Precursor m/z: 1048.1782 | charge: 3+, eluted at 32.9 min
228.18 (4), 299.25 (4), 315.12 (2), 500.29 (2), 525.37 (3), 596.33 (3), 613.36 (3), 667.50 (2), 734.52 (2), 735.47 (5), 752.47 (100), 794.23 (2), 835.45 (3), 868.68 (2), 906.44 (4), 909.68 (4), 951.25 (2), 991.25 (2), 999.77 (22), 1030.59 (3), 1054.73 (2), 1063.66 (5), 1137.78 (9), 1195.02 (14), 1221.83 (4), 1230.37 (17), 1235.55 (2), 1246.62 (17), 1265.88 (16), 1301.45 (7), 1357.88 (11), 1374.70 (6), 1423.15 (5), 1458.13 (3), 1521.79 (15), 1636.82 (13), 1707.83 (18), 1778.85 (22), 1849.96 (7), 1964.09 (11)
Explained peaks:
752.47: y8
1030.59: y10 +YD
794.23: y15^2
951.25: y18^2 +ANE
999.77: y19^2 +P
1063.66: y20^2 +Q
1195.02: y22^2 +DF
1230.37: y23^2 +A
1265.88: y24^2 +A
1301.45: y25^2 +A
1357.88: y26^2 +N
1423.15: y27^2 +E
1458.13: y28^2 +A
228.18: b2 +IN
299.25: b3 +A
613.36: b6 +ENA
734.52: y8-18
735.47: y8-17
906.44: y17-18^2
525.37: b5-17
596.33: b6-17
Sequence: INAENAAADFQPANEGRLETYDPPGGIGVR
P(correct): 90%
PTMs: none; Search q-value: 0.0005; Precursor neutral mass: 3141.513 Da; Residues whose order the peaks leave open: I1-N2, D9-F10, A13-E15, G16-T20, Y21-D22, P23-R30

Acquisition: Recorded for this sample: run type: fraction series; organism: Candidatus Nanohaloarchaeum antarcticus with Halorubrum lacusprofundi (enrichment co-culture); material: cells (whole cell protein extract); extract: SDS-PAGE gel slice, in-gel trypsin digest; fraction: gel slice 175-315 kDa. Enzyme: trypsin. Acquisition was done on Orbitrap Fusion Lumos. Expect fragment mass errors of up to 0.5 m/z.